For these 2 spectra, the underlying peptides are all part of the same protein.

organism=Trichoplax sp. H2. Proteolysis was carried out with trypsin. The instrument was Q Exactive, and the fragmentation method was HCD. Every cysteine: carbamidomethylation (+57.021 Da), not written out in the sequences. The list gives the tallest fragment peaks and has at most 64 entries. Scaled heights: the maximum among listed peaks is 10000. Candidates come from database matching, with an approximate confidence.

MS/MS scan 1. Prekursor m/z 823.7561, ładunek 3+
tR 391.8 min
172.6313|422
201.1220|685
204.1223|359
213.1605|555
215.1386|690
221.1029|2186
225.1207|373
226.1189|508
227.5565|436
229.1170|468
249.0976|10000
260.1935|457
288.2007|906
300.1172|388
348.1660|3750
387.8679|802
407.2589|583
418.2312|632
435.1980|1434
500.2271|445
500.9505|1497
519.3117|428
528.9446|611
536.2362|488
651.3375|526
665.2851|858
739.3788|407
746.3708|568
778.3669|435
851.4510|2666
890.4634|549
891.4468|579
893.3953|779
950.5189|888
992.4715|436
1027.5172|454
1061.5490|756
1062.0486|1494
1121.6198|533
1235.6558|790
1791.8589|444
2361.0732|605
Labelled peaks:
201.1220,SL internal
213.1605,LV internal
221.1029,a2
229.1170,ID internal
249.0976,b2
260.1935,y2
348.1660,b3
407.2589,y3
435.1980,b4
536.2362,b5
651.3375,y5
665.2851,b6
778.3669,b7
851.4510,y7
893.3953,b8
950.5189,y8
992.4715,b9
1061.5490,y19^2
1062.0486,y19^2 M+1
1235.6558,y11
Putative peptide: (-17.03)-QHVSTEIDVNKDGLVSLDEFIK
Match confidence: near certain

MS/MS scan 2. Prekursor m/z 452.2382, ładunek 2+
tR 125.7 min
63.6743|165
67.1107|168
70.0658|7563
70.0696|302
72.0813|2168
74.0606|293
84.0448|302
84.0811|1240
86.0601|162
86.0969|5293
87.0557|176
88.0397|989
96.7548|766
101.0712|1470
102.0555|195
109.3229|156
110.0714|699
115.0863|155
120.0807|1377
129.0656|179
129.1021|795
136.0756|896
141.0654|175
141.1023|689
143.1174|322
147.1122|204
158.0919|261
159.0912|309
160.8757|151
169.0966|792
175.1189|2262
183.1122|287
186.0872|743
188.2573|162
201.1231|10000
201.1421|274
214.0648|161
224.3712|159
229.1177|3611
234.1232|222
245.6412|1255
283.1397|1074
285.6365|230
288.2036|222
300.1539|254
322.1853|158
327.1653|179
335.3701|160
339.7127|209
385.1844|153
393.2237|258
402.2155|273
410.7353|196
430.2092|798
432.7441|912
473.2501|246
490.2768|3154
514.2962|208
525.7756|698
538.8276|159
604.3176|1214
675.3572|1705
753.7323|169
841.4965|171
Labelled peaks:
70.0658,imm(P)
86.0969,imm(L/I)
87.0557,imm(N)
88.0397,a1
120.0807,imm(F)
141.1023,PA-28 internal
158.0919,y1-17
169.0966,PA internal
175.1189,y1
186.0872,AN internal
201.1231,a2
229.1177,b2
245.6412,y4^2
283.1397,ANP internal
300.1539,b3
322.1853,y2
393.2237,y3
430.2092,NPAF internal
473.2501,y4-17
490.2768,y4
604.3176,y5
675.3572,y6
Putative peptide: DLANPAFR
Match confidence: near certain

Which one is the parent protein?
EF-hand domain-containing protein (TRIADDRAFT_63505, B3RLB0, Trichoplax adhaerens).

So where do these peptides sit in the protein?
DLANPAFR (127-134), QHVSTEIDVNKDGLVSLDEFIK (334-355).

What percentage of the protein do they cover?
A total of 30 of 415 residues (7%).